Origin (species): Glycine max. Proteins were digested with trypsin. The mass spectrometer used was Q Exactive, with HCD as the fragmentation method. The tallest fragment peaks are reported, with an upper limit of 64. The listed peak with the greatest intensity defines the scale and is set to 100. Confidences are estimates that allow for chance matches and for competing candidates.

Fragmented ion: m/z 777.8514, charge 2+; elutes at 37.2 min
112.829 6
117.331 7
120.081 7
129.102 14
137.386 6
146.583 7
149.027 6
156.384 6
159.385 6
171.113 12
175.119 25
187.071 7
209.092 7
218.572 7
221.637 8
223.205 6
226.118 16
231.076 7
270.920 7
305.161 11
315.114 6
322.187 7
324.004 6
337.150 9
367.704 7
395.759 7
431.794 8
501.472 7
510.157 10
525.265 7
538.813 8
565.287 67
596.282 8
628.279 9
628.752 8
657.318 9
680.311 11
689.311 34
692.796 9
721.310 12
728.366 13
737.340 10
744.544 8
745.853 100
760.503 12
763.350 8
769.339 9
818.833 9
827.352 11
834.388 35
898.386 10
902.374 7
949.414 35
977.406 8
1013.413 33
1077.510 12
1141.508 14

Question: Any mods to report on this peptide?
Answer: Yes: oxidation on M8.

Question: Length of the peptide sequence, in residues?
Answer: Number of residues: 13.

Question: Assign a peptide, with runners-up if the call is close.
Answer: IGENKDAM[+15.9949]DGWFR
Posterior probability: 0.99

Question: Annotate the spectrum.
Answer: immonium F at 120.081; b_2 at 171.113; y_1 at 175.119; y_2-NH3 at 305.161; y_2 at 322.187; b_5-NH3 at 525.265; y_4 at 565.287; y_10-CH4SO²⁺ at 596.282; y_10²⁺ at 628.279; b_6 at 657.318; y_5 at 680.311; y_12-CH4SO²⁺ at 689.311; y_11²⁺ at 692.796; y_12²⁺ at 721.310; prec-CH4SO²⁺ at 745.853; y_6-CH4SO at 763.350; prec-NH3²⁺ at 769.339; y_6 at 827.352; y_7-CH4SO at 834.388; y_7 at 898.386; y_8-CH4SO at 949.414; y_8 at 1013.413; y_9-CH4SO at 1077.510; y_9 at 1141.508

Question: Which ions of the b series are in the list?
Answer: b2 and b6.

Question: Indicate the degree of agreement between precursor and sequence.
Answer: theoretical_mz=777.8539; error=-3.2 ppm.

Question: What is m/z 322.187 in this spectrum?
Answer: The annotation at m/z 322.187 is y_2, which stands for the last 2 residues (FR), charge 1+.

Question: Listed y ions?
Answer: y1, y2, y4, y5, y6, y7, y8, y9, y10, y11 and y12.